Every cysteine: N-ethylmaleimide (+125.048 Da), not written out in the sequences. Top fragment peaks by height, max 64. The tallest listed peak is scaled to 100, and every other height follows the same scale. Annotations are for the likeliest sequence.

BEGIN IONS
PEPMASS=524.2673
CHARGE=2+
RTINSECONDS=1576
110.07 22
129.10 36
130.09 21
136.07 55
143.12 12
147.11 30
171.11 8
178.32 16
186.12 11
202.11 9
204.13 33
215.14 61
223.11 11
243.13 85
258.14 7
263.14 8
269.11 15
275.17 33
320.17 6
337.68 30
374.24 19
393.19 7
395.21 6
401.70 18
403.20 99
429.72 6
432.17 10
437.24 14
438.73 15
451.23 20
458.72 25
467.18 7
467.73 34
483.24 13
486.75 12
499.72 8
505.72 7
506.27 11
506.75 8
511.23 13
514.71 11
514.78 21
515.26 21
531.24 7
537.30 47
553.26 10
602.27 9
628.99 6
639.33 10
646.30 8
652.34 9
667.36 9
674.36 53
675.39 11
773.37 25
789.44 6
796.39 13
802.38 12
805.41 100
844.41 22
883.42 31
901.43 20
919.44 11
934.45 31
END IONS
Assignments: 147.11 -> y1+; 204.13 -> y2+; 275.17 -> y3+; 374.24 -> y4+; 537.30 -> y5+; 674.36 -> y6+; 337.68 -> y6++; 805.41 -> y7+; 403.20 -> y7++; 934.45 -> y8+; 467.73 -> y8++; 243.13 -> b2+; 511.23 -> b4+; 773.37 -> b6+; 844.41 -> b7+; 901.43 -> b8+; 129.10 -> y1-H2O+; 130.09 -> y1-NH3+; 186.12 -> y2-H2O+; 258.14 -> y3-NH3+; 458.72 -> y8-H2O++; 883.42 -> b8-H2O+; 215.14 -> a2+; 483.24 -> a4+; 143.12 -> int VA-CO; 171.11 -> int VA; 263.14 -> int YV; 269.11 -> int MH; 432.17 -> int MHY; 531.24 -> int MHYV; 110.07 -> immonium H; 136.07 -> immonium Y
What it could be:
1. LEMHYVAGK - confident
Error: -1.8 ppm
Share of listed intensity explained: 74%
Bond coverage: 8 of 8
Residues whose order the peaks leave open: none

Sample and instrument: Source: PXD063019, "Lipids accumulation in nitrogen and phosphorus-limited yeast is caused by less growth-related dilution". Species listed for the study: Yarrowia lipolytica and Rhodotorula toruloides. Recorded for this sample: strain: IFO0880; material: cells; method: label-free data-dependent acquisition, Orbitrap Fusion Lumos. Cleaved with trypsin. Fragment ions were generated by HCD.